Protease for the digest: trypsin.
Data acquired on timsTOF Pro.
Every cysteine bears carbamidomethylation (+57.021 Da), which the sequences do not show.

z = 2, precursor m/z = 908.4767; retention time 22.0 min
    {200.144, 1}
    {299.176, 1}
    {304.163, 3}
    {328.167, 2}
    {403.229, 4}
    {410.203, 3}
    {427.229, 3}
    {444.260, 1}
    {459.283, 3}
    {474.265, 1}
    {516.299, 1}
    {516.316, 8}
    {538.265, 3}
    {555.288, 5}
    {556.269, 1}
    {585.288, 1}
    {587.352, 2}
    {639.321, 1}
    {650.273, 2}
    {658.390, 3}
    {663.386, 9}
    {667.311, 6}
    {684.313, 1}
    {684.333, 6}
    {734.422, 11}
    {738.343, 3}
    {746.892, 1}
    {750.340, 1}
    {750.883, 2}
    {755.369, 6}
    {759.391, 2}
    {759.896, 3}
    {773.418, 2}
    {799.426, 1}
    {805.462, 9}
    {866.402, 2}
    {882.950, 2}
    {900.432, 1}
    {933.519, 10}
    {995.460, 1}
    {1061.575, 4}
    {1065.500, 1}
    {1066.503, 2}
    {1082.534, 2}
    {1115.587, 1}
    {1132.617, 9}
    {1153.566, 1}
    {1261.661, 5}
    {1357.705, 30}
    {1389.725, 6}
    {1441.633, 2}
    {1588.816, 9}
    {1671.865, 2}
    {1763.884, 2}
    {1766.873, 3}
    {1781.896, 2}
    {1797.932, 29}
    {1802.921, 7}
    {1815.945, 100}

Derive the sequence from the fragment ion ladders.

With a charge of 2+, the precursor at m/z 908.4767 amounts to 1814.939 Da as a neutral molecule.

y ladder from the C-terminus, baseline water + proton = 19.018:
y2 304.163: +285.145 = a gap that may be E + R, or V + W (this step gives no order)
y3 403.229: +99.066 = V
y4 516.316: +113.087 = L/I
y5 663.386: +147.070 = F
y6 734.422: +71.036 = A
y7 805.462: +71.040 = A
y8 933.519: +128.057 = Q
y9 1061.575: +128.056 = Q
y10 1132.617: +71.042 = A
y11 1261.661: +129.044 = E
y12 1389.725: +128.064 = Q
y14 1588.816: +199.091 = a gap that may be A + Q (this step gives no order)
Gap between the last y ion and the whole peptide (MH+): 227.13 = a gap that may be A + R, or L/I + N, or Q + V (this step gives no order)

Starting from a proton (1.007), the b series reads from the N-terminus:
b 299.176: +298.169 = a stretch that the mass alone does not identify
b 427.229: +128.053 = Q
b 555.288: +128.059 = Q
b 684.333: +129.045 = E
b 755.369: +71.036 = A
b 1082.534: +327.165 = a stretch that the mass alone does not identify
b 1153.566: +71.032 = A

Across the two ladders, b 299.176 to the complement of y 1588.816: 71.04 = A

These singly charged ions give only part of the sequence: (227.13 Da)AQQEAQQAAFLV(285.145 Da). Leu and Ile weigh the same, so both are written L.

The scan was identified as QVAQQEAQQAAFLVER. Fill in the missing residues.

- QV: calculated 227.127, observed 227.13
- ER: calculated 285.144, observed 285.145
Its calculated mass is 1814.928 Da, and the precursor gives 1814.939.

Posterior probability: 0.99
Marked peaks:
* 304.163 = y2
* 403.229 = y3
* 516.316 = y4
* 663.386 = y5
* 734.422 = y6
* 805.462 = y7
* 933.519 = y8
* 1061.575 = y9
* 1132.617 = y10
* 1261.661 = y11
* 1389.725 = y12
* 759.391 = y13^2
* 1588.816 = y14
* 299.176 = b3
* 427.229 = b4
* 555.288 = b5
* 684.333 = b6
* 755.369 = b7
* 1082.534 = b10
* 1153.566 = b11
* 1115.587 = y10-17
* 750.883 = y13-17^2
* 410.203 = b4-17
* 538.265 = b5-17
* 667.311 = b6-17
* 738.343 = b7-17
* 866.402 = b8-17
* 1065.500 = b10-17
* 1815.945 = p
* 759.896 = y13^2 13C